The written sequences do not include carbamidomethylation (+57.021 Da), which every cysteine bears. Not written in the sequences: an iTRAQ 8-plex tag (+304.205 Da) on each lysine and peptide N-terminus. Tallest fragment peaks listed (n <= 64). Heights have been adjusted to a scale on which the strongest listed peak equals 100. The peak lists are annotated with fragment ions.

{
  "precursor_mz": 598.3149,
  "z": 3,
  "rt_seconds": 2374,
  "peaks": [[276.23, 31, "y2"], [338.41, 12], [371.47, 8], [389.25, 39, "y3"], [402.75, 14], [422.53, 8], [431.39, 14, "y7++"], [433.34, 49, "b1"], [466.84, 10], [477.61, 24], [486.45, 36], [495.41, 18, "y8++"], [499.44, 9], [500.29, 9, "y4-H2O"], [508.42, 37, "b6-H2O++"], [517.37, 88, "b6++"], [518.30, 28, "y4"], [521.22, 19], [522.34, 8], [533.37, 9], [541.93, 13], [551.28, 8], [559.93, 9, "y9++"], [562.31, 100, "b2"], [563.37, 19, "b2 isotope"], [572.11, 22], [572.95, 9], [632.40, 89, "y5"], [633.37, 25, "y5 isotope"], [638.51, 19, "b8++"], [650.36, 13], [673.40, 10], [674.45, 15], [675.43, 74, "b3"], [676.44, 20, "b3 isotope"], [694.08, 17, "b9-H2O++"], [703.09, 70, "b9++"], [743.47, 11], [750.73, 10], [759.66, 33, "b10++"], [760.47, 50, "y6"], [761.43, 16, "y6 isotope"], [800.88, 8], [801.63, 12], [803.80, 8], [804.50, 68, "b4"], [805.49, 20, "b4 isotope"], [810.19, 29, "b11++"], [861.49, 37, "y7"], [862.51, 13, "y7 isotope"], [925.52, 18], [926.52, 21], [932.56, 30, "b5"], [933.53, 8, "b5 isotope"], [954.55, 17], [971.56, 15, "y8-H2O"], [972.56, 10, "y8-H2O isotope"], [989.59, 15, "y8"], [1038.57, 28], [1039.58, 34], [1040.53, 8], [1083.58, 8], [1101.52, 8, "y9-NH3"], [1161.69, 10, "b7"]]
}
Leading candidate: QELEQTQNELTR
Match probability: 0.99
Mods: only the fixed ones
Chemical formula: C67[13C]7H125N22[15N]O28
Calculated mass: 1791.9270 Da
Intensity explained: 72%
Bonds covered: 11 of 11
Neutral mass: 1791.923 Da
Order taken from the database: none

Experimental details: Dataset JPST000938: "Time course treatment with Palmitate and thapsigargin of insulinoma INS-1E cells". The sample was taken from Rattus rattus. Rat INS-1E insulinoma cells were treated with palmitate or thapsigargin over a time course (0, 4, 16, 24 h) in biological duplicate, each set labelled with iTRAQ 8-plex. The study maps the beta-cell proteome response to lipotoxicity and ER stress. Recorded for this sample: material: INS-1E insulinoma cells; strain: INS-1E. The proteins were cleaved with trypsin. Run on LTQ Orbitrap Velos, fragmented with CID. The fragment scans are low resolution (about ±0.5 m/z).